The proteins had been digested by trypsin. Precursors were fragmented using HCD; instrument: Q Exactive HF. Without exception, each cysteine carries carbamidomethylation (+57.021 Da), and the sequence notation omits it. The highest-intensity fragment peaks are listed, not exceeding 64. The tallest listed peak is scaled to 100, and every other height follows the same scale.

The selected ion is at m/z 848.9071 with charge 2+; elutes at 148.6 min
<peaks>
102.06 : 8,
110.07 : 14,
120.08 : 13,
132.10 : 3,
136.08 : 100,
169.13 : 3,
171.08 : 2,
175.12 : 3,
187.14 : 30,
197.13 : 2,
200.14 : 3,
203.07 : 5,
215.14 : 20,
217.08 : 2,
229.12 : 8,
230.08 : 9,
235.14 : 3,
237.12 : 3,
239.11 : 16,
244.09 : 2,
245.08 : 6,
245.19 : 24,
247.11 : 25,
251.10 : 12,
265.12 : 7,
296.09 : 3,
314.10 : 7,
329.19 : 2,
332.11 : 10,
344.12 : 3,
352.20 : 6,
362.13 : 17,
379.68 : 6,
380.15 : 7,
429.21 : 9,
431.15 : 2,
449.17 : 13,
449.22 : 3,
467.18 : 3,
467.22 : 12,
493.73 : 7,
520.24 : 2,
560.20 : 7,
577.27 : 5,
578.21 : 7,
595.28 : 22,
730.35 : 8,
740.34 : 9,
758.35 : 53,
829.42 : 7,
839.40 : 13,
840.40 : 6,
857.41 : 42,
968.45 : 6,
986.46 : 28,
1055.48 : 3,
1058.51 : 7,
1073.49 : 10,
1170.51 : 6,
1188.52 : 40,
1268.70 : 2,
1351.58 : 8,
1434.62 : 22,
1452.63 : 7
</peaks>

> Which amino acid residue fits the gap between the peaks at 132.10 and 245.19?
The gap amounts to 113.09; the matching residue is leucine or isoleucine (L/I) at residue mass 113.08.

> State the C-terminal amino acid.
That is leucine or isoleucine (L/I).

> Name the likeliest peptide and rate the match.
HTLDQYVESDYTLL - almost certain

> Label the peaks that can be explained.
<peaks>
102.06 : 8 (imm. E),
110.07 : 14 (imm. H),
120.08 : 13 (?),
132.10 : 3 (y1),
136.08 : 100 (imm. Y),
169.13 : 3 (?),
171.08 : 2 (?),
175.12 : 3 (?),
187.14 : 30 (TL-CO internal),
197.13 : 2 (TL-H2O internal),
200.14 : 3 (?),
203.07 : 5 (SD internal),
215.14 : 20 (TL internal),
217.08 : 2 (ES internal),
229.12 : 8 (LD internal),
230.08 : 9 (?),
235.14 : 3 (?),
237.12 : 3 (YT-CO internal),
239.11 : 16 (b2),
244.09 : 2 (DQ internal),
245.08 : 6 (?),
245.19 : 24 (y2),
247.11 : 25 (YT-H2O internal),
251.10 : 12 (?),
265.12 : 7 (YT internal),
296.09 : 3 (?),
314.10 : 7 (ESD-H2O internal),
329.19 : 2 (?),
332.11 : 10 (ESD internal),
344.12 : 3 (?),
352.20 : 6 (b3),
362.13 : 17 (DYT-H2O internal),
379.68 : 6 (?),
380.15 : 7 (DYT internal),
429.21 : 9 (b7(2+)),
431.15 : 2 (?),
449.17 : 13 (?),
449.22 : 3 (b4-H2O),
467.18 : 3 (SDYT internal),
467.22 : 12 (b4),
493.73 : 7 (b8(2+)),
520.24 : 2 (LDQY internal),
560.20 : 7 (?),
577.27 : 5 (b5-H2O),
578.21 : 7 (?),
595.28 : 22 (b5),
730.35 : 8 (a6),
740.34 : 9 (b6-H2O),
758.35 : 53 (b6),
829.42 : 7 (a7),
839.40 : 13 (b7-H2O),
840.40 : 6 (y7),
857.41 : 42 (b7),
968.45 : 6 (b8-H2O),
986.46 : 28 (b8),
1055.48 : 3 (b9-H2O),
1058.51 : 7 (?),
1073.49 : 10 (b9),
1170.51 : 6 (b10-H2O),
1188.52 : 40 (b10),
1268.70 : 2 (?),
1351.58 : 8 (b11),
1434.62 : 22 (b12-H2O),
1452.63 : 7 (b12)
</peaks>

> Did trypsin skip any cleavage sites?
Missed cleavages: none.

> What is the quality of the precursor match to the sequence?
The m/z calculates to 848.9069, so the error is +0.3 ppm.